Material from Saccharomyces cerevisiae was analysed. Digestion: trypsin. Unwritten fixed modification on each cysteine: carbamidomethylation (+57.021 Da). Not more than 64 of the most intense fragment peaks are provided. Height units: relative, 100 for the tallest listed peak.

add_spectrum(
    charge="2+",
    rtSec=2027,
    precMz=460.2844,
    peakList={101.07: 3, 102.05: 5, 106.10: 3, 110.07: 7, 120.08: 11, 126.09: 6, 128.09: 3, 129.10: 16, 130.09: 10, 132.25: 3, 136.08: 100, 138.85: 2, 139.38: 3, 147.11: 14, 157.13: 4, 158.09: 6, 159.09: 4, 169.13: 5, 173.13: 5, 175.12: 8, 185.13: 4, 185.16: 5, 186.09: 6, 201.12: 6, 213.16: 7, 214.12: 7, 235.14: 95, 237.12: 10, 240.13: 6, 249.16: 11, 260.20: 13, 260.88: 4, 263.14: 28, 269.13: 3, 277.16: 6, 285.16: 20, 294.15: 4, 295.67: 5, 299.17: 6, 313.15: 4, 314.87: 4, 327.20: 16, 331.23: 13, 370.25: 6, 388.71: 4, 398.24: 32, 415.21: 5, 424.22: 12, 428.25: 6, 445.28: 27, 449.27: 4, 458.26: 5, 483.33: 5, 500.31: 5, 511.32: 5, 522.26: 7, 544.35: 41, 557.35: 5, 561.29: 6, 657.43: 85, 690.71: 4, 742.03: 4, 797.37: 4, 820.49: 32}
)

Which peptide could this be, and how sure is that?
VYIVNALK
Estimated confidence: 0.99
Next best: nothing close

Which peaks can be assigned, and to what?
129.10 → y1-H2O
130.09 → y1-NH3
136.08 → imm. Y
147.11 → y1
157.13 → AL-CO internal
158.09 → NA-CO internal
185.13 → AL internal
185.16 → IV-CO internal
186.09 → NA internal
213.16 → IV internal
214.12 → VN internal
235.14 → a2
249.16 → YI-CO internal
260.20 → y2
263.14 → b2
277.16 → YI internal
285.16 → VNA internal
299.17 → NAL internal
327.20 → IVN internal
331.23 → y3
398.24 → IVNA internal
428.25 → y4-NH3
445.28 → y4
544.35 → y5
657.43 → y6
820.49 → y7

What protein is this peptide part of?
Uncharacterized protein YGL117W (YGL117W, P53133), residues 16 to 23.